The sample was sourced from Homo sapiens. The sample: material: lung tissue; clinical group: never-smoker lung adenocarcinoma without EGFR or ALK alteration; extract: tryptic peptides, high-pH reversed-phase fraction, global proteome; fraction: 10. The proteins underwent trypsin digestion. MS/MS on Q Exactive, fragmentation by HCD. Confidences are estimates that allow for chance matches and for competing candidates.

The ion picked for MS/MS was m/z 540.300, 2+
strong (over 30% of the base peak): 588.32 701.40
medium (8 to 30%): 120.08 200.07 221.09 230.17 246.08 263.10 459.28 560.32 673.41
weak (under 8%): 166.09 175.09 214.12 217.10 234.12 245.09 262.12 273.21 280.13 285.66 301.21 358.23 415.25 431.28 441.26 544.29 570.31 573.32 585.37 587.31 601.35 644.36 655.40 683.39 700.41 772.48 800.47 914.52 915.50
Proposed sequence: [+229.1629]-AGTELVNF
ID confidence: confident
Next best: none close
PTMs: a TMT 6/10/11-plex tag on the N-terminus
Calculated mass: 1078.5862 Da
Matched intensity: 79%
Observed mass: 1078.585 Da
Cleavage: one end was not made by the enzyme
Interpreted peaks:
120.08,imm(F)
166.09,y1
214.12,int(VN)
230.17,cleaved tag
262.12,y2-H2O
263.10,y2-NH3
273.21,a1
280.13,y2
301.21,b1
358.23,b2
431.28,a3
441.26,b3-H2O
459.28,b3
560.32,a4
570.31,b4-H2O
588.32,b4
673.41,a5
683.39,b5-H2O
701.40,b5
772.48,a6
800.47,b6
914.52,b7